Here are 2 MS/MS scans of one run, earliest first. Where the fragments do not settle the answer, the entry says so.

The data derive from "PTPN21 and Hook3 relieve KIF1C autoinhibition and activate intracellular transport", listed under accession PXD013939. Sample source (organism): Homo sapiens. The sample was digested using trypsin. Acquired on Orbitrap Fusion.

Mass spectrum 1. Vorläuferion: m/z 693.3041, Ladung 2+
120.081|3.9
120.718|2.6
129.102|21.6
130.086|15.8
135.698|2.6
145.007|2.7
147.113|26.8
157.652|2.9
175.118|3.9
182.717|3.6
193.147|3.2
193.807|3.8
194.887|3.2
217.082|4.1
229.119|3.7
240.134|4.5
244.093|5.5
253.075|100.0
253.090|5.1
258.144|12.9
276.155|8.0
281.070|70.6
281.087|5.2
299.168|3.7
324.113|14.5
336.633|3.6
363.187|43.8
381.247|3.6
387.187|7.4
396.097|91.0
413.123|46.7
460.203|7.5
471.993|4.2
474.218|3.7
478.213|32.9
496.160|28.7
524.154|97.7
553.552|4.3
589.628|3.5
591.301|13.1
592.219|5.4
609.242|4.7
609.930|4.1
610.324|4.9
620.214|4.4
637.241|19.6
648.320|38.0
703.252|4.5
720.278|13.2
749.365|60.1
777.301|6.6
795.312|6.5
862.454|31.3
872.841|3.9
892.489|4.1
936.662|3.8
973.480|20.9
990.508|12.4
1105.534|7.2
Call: C(pyrocam)HDQLTGLDSEK
Probability: 75%
Fragment assignments:
120.081|3.9 <?>
120.718|2.6 <?>
129.102|21.6 <y1-H2O+>
130.086|15.8 <y1-NH3+>
135.698|2.6 <?>
145.007|2.7 <?>
147.113|26.8 <y1+>
157.652|2.9 <?>
175.118|3.9 <?>
182.717|3.6 <?>
193.147|3.2 <?>
193.807|3.8 <?>
194.887|3.2 <?>
217.082|4.1 <int(SE)>
229.119|3.7 <int(LD)>
240.134|4.5 <?>
244.093|5.5 <int(DQ)>
253.075|100.0 <a2+>
253.090|5.1 <?>
258.144|12.9 <y2-H2O+>
276.155|8.0 <y2+>
281.070|70.6 <b2+>
281.087|5.2 <?>
299.168|3.7 <?>
324.113|14.5 <?>
336.633|3.6 <?>
363.187|43.8 <y3+>
381.247|3.6 <?>
387.187|7.4 <int(TGLD)>
396.097|91.0 <b3+>
413.123|46.7 <?>
460.203|7.5 <y4-H2O+>
471.993|4.2 <?>
474.218|3.7 <?>
478.213|32.9 <y4+>
496.160|28.7 <a4+>
524.154|97.7 <b4+>
553.552|4.3 <?>
589.628|3.5 <?>
591.301|13.1 <y5+>
592.219|5.4 <?>
609.242|4.7 <a5+>
609.930|4.1 <?>
610.324|4.9 <?>
620.214|4.4 <b5-NH3+>
637.241|19.6 <b5+>
648.320|38.0 <y6+>
703.252|4.5 <?>
720.278|13.2 <b6-H2O+>
749.365|60.1 <y7+>
777.301|6.6 <b7-H2O+>
795.312|6.5 <b7+>
862.454|31.3 <y8+>
872.841|3.9 <?>
892.489|4.1 <?>
936.662|3.8 <?>
973.480|20.9 <y9-NH3+>
990.508|12.4 <y9+>
1105.534|7.2 <y10+>

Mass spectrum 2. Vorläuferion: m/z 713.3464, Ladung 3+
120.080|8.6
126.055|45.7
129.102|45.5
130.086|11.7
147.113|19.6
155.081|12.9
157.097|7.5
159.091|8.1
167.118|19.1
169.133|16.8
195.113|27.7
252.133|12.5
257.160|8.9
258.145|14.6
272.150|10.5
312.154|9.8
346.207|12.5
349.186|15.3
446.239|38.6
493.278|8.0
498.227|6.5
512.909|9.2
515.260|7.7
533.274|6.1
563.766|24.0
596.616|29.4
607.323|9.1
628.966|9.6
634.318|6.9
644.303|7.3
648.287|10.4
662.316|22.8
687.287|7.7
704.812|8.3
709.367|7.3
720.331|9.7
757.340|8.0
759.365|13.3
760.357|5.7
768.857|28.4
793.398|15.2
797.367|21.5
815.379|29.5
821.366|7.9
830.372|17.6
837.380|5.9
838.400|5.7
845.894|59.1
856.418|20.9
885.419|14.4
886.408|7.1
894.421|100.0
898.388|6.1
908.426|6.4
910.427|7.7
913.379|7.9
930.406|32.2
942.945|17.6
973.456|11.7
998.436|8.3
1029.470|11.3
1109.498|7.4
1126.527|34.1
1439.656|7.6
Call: GVPPPPGPPSEPVDWNFAQK plus a sodium ion in place of a proton (+21.982 Da), site not determined
Probability: 90%
Protein match: Kinesin-like protein KIF1C (KIF1C, O43896)
Fragment assignments:
120.080|8.6 <immonium F>
126.055|45.7 <?>
129.102|45.5 <a2+>
130.086|11.7 <y1-NH3+>
147.113|19.6 <y1+>
155.081|12.9 <int(PG)>
157.097|7.5 <b2+>
159.091|8.1 <immonium W>
167.118|19.1 <int(PP-CO)>
169.133|16.8 <?>
195.113|27.7 <int(PP)>
252.133|12.5 <int(PPG)>
257.160|8.9 <y2-H2O+>
258.145|14.6 <y2-NH3+>
272.150|10.5 <?>
312.154|9.8 <?>
346.207|12.5 <y3+>
349.186|15.3 <int(PPPG)>
446.239|38.6 <int(PPPPG)>
493.278|8.0 <y4+>
498.227|6.5 <?>
512.909|9.2 <?>
515.260|7.7 <?>
533.274|6.1 <int(PPGPPS)>
563.766|24.0 <y9++>
596.616|29.4 <?>
607.323|9.1 <y5+>
628.966|9.6 <y17+++>
634.318|6.9 <?>
644.303|7.3 <?>
648.287|10.4 <?>
662.316|22.8 <?>
687.287|7.7 <?>
704.812|8.3 <?>
709.367|7.3 <?>
720.331|9.7 <y12++>
757.340|8.0 <?>
759.365|13.3 <?>
760.357|5.7 <?>
768.857|28.4 <y13++>
793.398|15.2 <y6+>
797.367|21.5 <y14++>
815.379|29.5 <?>
821.366|7.9 <?>
830.372|17.6 <?>
837.380|5.9 <y15-NH3++>
838.400|5.7 <?>
845.894|59.1 <y15++>
856.418|20.9 <?>
885.419|14.4 <y16-H2O++>
886.408|7.1 <?>
894.421|100.0 <y16++>
898.388|6.1 <?>
908.426|6.4 <?>
910.427|7.7 <?>
913.379|7.9 <y7-NH3+>
930.406|32.2 <y7+>
942.945|17.6 <y17++>
973.456|11.7 <?>
998.436|8.3 <?>
1029.470|11.3 <y8+>
1109.498|7.4 <y9-NH3+>
1126.527|34.1 <y9+>
1439.656|7.6 <y12+>